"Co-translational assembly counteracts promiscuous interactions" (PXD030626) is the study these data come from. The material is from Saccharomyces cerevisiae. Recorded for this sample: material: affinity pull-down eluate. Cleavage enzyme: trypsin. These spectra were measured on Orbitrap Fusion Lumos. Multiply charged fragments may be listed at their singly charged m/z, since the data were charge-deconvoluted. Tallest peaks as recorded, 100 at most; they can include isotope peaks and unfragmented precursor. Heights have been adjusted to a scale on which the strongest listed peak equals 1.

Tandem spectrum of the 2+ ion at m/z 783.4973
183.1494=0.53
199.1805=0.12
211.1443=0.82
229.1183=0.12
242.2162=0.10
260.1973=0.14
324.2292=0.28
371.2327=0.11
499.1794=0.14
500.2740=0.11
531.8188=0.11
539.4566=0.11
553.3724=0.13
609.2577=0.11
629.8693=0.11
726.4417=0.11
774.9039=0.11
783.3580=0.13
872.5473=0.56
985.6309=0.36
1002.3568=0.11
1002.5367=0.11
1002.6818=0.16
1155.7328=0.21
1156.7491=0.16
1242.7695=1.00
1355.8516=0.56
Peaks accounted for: 183.15 a2, 211.14 b2, 260.20 y2, 324.23 b3, 371.23 LISG internal, 872.55 y8, 985.63 y9, 1155.73 y11, 1242.77 y12, 1355.85 y13
Suggested sequence: PLISGLLGESLLIIK (0.90)
Theoretical neutral mass: 1564.9804 Da
Precursor error: -0.2 ppm
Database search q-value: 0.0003
From protein: Protein PAM1 (PAM1, P37304)
Taxon: Saccharomyces cerevisiae
Residues the ladder does not order: P1-L2, G5-L6, G8-I13, I14-K15